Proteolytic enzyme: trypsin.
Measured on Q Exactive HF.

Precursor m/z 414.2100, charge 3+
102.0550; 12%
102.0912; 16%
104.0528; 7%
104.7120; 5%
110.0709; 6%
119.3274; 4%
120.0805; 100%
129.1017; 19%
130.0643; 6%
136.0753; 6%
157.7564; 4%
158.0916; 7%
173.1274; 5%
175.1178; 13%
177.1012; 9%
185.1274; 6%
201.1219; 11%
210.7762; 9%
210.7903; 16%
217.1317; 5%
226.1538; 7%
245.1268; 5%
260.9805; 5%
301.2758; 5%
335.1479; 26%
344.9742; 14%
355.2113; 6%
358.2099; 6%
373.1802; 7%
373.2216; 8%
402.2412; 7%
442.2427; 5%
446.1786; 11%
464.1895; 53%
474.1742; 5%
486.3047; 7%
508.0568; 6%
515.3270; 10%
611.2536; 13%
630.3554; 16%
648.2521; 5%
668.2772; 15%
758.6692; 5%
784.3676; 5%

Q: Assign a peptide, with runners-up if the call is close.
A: KPFLSGFEC(+57.02)R
Posterior probability: 99%

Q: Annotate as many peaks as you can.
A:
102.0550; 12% [Imm-E]
102.0912; 16% [?]
104.0528; 7% [?]
104.7120; 5% [?]
110.0709; 6% [?]
119.3274; 4% [?]
120.0805; 100% [Imm-F]
129.1017; 19% [?]
130.0643; 6% [?]
136.0753; 6% [?]
157.7564; 4% [?]
158.0916; 7% [y1-NH3]
173.1274; 5% [int LS-CO]
175.1178; 13% [y1]
177.1012; 9% [?]
185.1274; 6% [?]
201.1219; 11% [int LS]
210.7762; 9% [?]
210.7903; 16% [?]
217.1317; 5% [int PF-CO]
226.1538; 7% [b2]
245.1268; 5% [int PF]
260.9805; 5% [?]
301.2758; 5% [?]
335.1479; 26% [y2]
344.9742; 14% [?]
355.2113; 6% [b3-H2O]
358.2099; 6% [int PFL]
373.1802; 7% [?]
373.2216; 8% [b3]
402.2412; 7% [?]
442.2427; 5% [?]
446.1786; 11% [y3-H2O]
464.1895; 53% [y3]
474.1742; 5% [?]
486.3047; 7% [b4]
508.0568; 6% [?]
515.3270; 10% [?]
611.2536; 13% [y4]
630.3554; 16% [b6]
648.2521; 5% [?]
668.2772; 15% [y5]
758.6692; 5% [?]
784.3676; 5% [?]

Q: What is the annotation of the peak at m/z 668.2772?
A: m/z 668.2772 is assigned as y5, that is, the last 5 residues (GFECR), charge 1+.

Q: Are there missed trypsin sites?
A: No, none.